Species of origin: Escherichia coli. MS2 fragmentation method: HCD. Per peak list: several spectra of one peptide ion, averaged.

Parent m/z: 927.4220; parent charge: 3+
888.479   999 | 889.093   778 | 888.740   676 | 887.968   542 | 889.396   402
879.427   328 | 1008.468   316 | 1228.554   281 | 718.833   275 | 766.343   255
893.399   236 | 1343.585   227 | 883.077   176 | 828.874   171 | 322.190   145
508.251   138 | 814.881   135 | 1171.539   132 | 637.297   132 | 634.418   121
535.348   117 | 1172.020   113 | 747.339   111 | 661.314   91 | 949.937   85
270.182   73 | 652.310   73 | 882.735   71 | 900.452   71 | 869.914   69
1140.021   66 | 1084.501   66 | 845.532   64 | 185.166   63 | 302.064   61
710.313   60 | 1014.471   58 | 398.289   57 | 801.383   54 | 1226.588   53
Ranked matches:
1) RKLHVC(+57.02)GNNPTC(+57.02)DGYEIEEGEFR: 99%
Mods: carbamidomethylation on C6 and carbamidomethylation on C12
Elemental formula: C116H178N36O40S2
Calculated monoisotopic mass: 2779.2442 Da
Share of listed intensity explained: 28%
Ions assigned:
322.190 y(2)
508.251 y(4)
637.297 y(5)
766.343 y(6)
879.427 y(7)
1008.468 y(8)
1171.539 y(9)
1228.554 y(10)
1343.585 y(11)
398.289 b(3)
535.348 b(4)
634.418 b(5)